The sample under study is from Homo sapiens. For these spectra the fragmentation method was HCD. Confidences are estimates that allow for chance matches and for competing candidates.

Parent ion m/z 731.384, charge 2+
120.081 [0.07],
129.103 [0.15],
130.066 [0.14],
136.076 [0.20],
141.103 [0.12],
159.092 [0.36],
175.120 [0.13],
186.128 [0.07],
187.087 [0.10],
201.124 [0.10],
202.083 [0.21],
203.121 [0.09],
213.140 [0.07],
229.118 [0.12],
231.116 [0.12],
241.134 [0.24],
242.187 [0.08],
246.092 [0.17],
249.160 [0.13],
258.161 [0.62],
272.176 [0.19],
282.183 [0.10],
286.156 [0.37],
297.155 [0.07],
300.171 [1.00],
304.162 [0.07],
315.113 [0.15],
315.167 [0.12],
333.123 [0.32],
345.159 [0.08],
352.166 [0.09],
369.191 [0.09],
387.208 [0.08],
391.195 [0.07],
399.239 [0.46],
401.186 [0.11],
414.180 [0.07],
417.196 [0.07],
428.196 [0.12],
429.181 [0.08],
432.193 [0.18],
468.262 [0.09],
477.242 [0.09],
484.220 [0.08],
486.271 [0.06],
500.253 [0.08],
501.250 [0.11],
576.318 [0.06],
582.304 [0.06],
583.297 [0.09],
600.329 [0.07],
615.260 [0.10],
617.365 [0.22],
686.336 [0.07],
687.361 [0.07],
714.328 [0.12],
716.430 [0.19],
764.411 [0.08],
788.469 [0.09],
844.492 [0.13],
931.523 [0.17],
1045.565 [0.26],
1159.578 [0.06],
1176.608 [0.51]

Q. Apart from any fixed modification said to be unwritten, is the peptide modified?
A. No, none.

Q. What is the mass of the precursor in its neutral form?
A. 1460.753 Da = 2 × (m/z − 1.00728).

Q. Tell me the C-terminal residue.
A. R = arginine.

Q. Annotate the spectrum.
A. 159.092 is imm. W, 175.120 is y1, 258.161 is a2, 286.156 is b2, 297.155 is int SQV-H2O, 304.162 is y2, 315.113 is int MNS-H2O, 315.167 is int SQV, 333.123 is int MNS, 345.159 is int VMN, 399.239 is y3-H2O, 417.196 is b3, 432.193 is int VMNS, 617.365 is y5, 716.430 is y6, 844.492 is y7, 931.523 is y8, 1045.565 is y9, 1159.578 is y10-NH3, 1176.608 is y10

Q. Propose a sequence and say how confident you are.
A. WVMNSQVSLIER (confidence 0.99)

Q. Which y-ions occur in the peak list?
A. y1, y2, y5, y6, y7, y8, y9 and y10.

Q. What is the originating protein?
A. Leucine-rich repeat-containing protein 4 (LRRC4, Q9HBW1), residues 248 to 259.